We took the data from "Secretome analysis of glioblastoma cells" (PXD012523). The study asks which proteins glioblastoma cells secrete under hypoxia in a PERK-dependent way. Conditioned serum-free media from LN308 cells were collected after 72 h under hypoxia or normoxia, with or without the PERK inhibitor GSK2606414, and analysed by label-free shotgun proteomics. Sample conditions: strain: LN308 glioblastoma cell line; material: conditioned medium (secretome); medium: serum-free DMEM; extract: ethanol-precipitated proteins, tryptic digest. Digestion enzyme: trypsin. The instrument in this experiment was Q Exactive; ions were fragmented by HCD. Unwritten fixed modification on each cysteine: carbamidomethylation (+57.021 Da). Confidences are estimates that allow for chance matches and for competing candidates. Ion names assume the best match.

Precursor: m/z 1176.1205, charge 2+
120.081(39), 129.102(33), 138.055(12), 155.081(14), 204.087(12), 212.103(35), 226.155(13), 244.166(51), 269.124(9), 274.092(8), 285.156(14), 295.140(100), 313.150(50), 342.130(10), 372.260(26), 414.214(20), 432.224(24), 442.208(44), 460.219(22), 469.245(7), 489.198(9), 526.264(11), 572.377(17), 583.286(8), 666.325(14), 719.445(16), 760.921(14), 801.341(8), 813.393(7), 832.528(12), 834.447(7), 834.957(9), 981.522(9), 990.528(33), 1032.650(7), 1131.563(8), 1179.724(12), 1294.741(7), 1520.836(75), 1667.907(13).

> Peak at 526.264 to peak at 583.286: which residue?
Difference 57.022, in line with glycine (G) (residue mass 57.021).

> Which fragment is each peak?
{"244.166": "y2 +PK", "372.260": "y3 +K", "572.377": "y5 +TV", "719.445": "y6 +F", "832.528": "y7 +L", "1032.650": "y9 +SI", "1179.724": "y10 +F", "1294.741": "y11 +D", "1520.836": "y13 +PE", "760.921": "y13 2+", "1667.907": "y14 +F", "990.528": "y18 2+", "469.245": "b4", "526.264": "b5 +G", "583.286": "b6 +G", "129.102": "y1-H2O", "226.155": "y2-H2O", "981.522": "y18-H2O 2+", "666.325": "b7-H2O", "813.393": "b8-H2O", "155.081": "internal PG", "212.103": "internal PGG", "313.150": "internal PGGT", "342.130": "internal PED", "460.219": "internal PGGTF", "489.198": "internal FPED", "120.081": "imm F"}

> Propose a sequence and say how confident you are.
[-17.0265]-QLFPGGTFPEDFSILFTVKPK - 0.99

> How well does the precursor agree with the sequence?
The m/z calculates to 1176.1197, so the error is +0.6 ppm.

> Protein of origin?
Collagen alpha-1(XI) chain (COL11A1, P12107), residues 88 to 108.

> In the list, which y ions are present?
y2, y3, y5, y6, y7, y9, y10, y11, y13, y14 and y18.